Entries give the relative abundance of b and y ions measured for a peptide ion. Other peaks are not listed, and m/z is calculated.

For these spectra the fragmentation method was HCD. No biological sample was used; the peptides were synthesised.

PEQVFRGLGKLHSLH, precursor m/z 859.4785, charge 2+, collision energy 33
picco 156.077: 100.0 y1
picco 227.103: 5.0 b2
picco 269.161: 13.0 y2
picco 355.161: 13.0 b3
picco 356.193: 23.0 y3
picco 454.230: 4.0 b4
picco 493.252: 10.0 y4
picco 606.336: 4.0 y5
picco 681.886: 6.0 b12²⁺
picco 682.401: 5.0 y12²⁺
picco 725.402: 11.0 b13²⁺
picco 734.431: 4.0 y6
picco 746.431: 4.0 y13²⁺
picco 757.399: 5.0 b6
picco 781.944: 22.0 b14²⁺
picco 791.452: 7.0 y7
picco 927.505: 5.0 b8
picco 961.558: 4.0 y9
picco 1112.621: 17.0 b10
picco 1225.705: 9.0 b11
picco 1362.764: 13.0 b12
picco 1363.796: 6.0 y12
picco 1562.880: 5.0 b14

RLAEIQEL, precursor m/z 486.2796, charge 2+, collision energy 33
picco 132.102: 40.0 y1
picco 235.640: 2.0 b4²⁺
picco 261.145: 3.0 y2
picco 270.192: 2.0 b2
picco 341.230: 9.0 b3
picco 420.732: 1.0 b7²⁺
picco 470.272: 100.0 b4
picco 583.356: 81.0 b5
picco 711.415: 75.0 b6
picco 840.457: 38.0 b7

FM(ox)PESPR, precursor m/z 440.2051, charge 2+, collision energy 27
picco 293.153: 10.0 y5²⁺
picco 295.111: 14.0 b2
picco 359.204: 5.0 y3
picco 366.671: 4.0 y6²⁺
picco 488.246: 2.0 y4
picco 585.299: 100.0 y5

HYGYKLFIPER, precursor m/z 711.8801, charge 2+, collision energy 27
picco 175.119: 13.0 y1
picco 301.130: 83.0 b2
picco 358.151: 7.0 b3
picco 401.214: 26.0 y3
picco 451.777: 2.0 y7²⁺
picco 514.298: 8.0 y4
picco 521.214: 14.0 b4
picco 561.819: 2.0 y9²⁺
picco 643.351: 59.0 y10²⁺
picco 649.309: 11.0 b5
picco 661.367: 23.0 y5
picco 762.393: 5.0 b6
picco 774.451: 29.0 y6
picco 902.546: 20.0 y7
picco 909.462: 6.0 b7
picco 1022.546: 15.0 b8
picco 1065.609: 11.0 y8
picco 1122.631: 100.0 y9
picco 1248.641: 8.0 b10
picco 1285.694: 26.0 y10

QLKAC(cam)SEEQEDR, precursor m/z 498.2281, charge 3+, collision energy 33
picco 175.119: 45.0 y1
picco 242.150: 3.0 b2
picco 274.127: 5.0 y4²⁺
picco 290.146: 47.0 y2
picco 419.188: 63.0 y3
picco 441.282: 13.0 b4
picco 473.719: 1.0 b8²⁺
picco 547.247: 100.0 y4
picco 601.313: 3.0 b5
picco 626.267: 23.0 y10²⁺
picco 676.290: 95.0 y5
picco 682.809: 8.0 y11²⁺
picco 688.345: 4.0 b6
picco 805.332: 20.0 y6
picco 817.387: 3.0 b7
picco 892.364: 18.0 y7
picco 946.430: 3.0 b8
picco 1052.395: 7.0 y8
picco 1123.432: 9.0 y9

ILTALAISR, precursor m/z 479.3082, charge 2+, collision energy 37
picco 175.119: 13.0 y1
picco 227.175: 22.0 b2
picco 262.151: 6.0 y2
picco 328.223: 4.0 b3
picco 375.235: 11.0 y3
picco 399.260: 2.0 b4
picco 446.272: 31.0 y4
picco 559.356: 31.0 y5
picco 630.393: 28.0 y6
picco 731.441: 100.0 y7
picco 844.525: 15.0 y8

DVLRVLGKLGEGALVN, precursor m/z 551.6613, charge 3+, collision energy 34
picco 133.061: 100.0 y1
picco 215.103: 9.0 b2
picco 232.129: 11.0 y2
picco 328.187: 1.0 b3
picco 484.288: 5.0 b4
picco 497.824: 2.0 b9²⁺
picco 583.356: 5.0 b5
picco 590.856: 2.0 b11²⁺
picco 619.367: 2.0 b12²⁺
picco 654.885: 7.0 b13²⁺
picco 696.440: 17.0 b6
picco 711.427: 8.0 b14²⁺
picco 753.462: 5.0 b7
picco 760.962: 2.0 b15²⁺
picco 881.557: 3.0 b8
picco 994.641: 2.0 b9

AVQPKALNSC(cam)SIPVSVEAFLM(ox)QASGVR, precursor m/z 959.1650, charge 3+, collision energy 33
picco 171.113: 50.6 b2
picco 175.119: 100.0 y1
picco 274.187: 10.1 y2
picco 299.171: 77.2 b3
picco 331.209: 58.3 y3
picco 396.224: 7.6 b4
picco 418.241: 83.5 y4
picco 439.232: 19.0 y8²⁺
picco 455.261: 15.2 b9²⁺
picco 489.278: 55.7 y5
picco 512.766: 5.1 y9²⁺
picco 535.277: 5.1 b10²⁺
picco 548.284: 3.8 y10²⁺
picco 578.793: 6.3 b11²⁺
picco 595.356: 20.3 b6
picco 617.337: 72.2 y6
picco 683.861: 5.1 b13²⁺
picco 708.440: 27.9 b7
picco 733.395: 3.8 b14²⁺
picco 764.372: 75.9 y7
picco 803.917: 15.2 y15²⁺
picco 822.483: 20.3 b8
picco 877.456: 63.3 y8
picco 909.515: 10.1 b9
picco 926.485: 13.9 b18²⁺
picco 1024.524: 64.6 y9
picco 1069.546: 10.1 b10
picco 1095.562: 57.0 y10
picco 1156.578: 31.6 b11
picco 1224.604: 67.1 y11
picco 1269.662: 67.1 b12
picco 1323.673: 22.8 y12
picco 1410.705: 48.1 y13
picco 1465.783: 3.8 b14
picco 1509.773: 7.6 y14
picco 1606.826: 63.3 y15

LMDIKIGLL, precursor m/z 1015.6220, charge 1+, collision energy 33
picco 245.132: 13.0 b2
picco 245.186: 1.0 y2
picco 360.159: 100.0 b3
picco 415.292: 1.0 y4
picco 473.243: 17.0 b4
picco 543.386: 15.0 y5
picco 601.338: 10.0 b5
picco 656.471: 4.0 y6
picco 714.422: 29.0 b6
picco 771.443: 16.0 b7
picco 884.527: 6.0 b8

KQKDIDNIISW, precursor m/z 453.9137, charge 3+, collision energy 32
picco 205.097: 100.0 y1
picco 257.161: 7.0 b2
picco 292.129: 79.0 y2
picco 364.701: 4.0 b6²⁺
picco 385.256: 3.0 b3
picco 421.722: 17.0 b7²⁺
picco 478.264: 19.0 b8²⁺
picco 500.283: 7.0 b4
picco 578.322: 3.0 b10²⁺
picco 613.367: 9.0 b5
picco 728.394: 14.0 b6
picco 842.437: 42.0 b7
picco 955.521: 34.0 b8

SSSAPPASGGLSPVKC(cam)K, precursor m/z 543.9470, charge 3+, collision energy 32
picco 147.113: 6.0 y1
picco 175.071: 7.0 b2
picco 262.103: 2.0 b3
picco 307.143: 8.0 y2
picco 316.183: 3.0 y5²⁺
picco 333.140: 1.0 b4
picco 359.699: 2.0 y6²⁺
picco 435.238: 3.0 y3
picco 516.779: 1.0 y10²⁺
picco 552.298: 2.0 y11²⁺
picco 600.824: 24.0 y12²⁺
picco 631.360: 7.0 y5
picco 649.350: 100.0 y13²⁺
picco 684.869: 5.0 y14²⁺
picco 718.392: 3.0 y6
picco 728.385: 5.0 y15²⁺
picco 945.519: 1.0 y9
picco 1032.551: 2.0 y10
picco 1103.588: 1.0 y11
picco 1200.641: 4.0 y12

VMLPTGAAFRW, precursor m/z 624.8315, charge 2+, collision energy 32
picco 205.097: 2.0 y1
picco 231.116: 51.0 b2
picco 344.200: 4.0 b3
picco 361.198: 1.0 y2
picco 453.235: 43.0 y8²⁺
picco 508.267: 3.0 y3
picco 509.777: 8.0 y9²⁺
picco 579.304: 6.0 y4
picco 650.341: 4.0 y5
picco 707.362: 23.0 y6
picco 808.410: 24.0 y7
picco 905.463: 100.0 y8
picco 1018.547: 16.0 y9
picco 1149.587: 2.0 y10

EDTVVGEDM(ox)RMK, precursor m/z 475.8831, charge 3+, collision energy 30
picco 147.113: 5.0 y1
picco 245.077: 6.0 b2
picco 291.149: 9.0 y4²⁺
picco 346.124: 2.0 b3
picco 348.662: 6.0 y5²⁺
picco 413.183: 5.0 y6²⁺
picco 441.694: 84.0 y7²⁺
picco 491.228: 100.0 y8²⁺
picco 540.762: 15.0 y9²⁺
picco 581.290: 8.0 y4
picco 591.286: 10.0 y10²⁺
picco 648.800: 3.0 y11²⁺
picco 696.317: 10.0 y5
picco 730.325: 2.0 b7
picco 825.359: 3.0 y6
picco 882.381: 22.0 y7
picco 981.449: 7.0 y8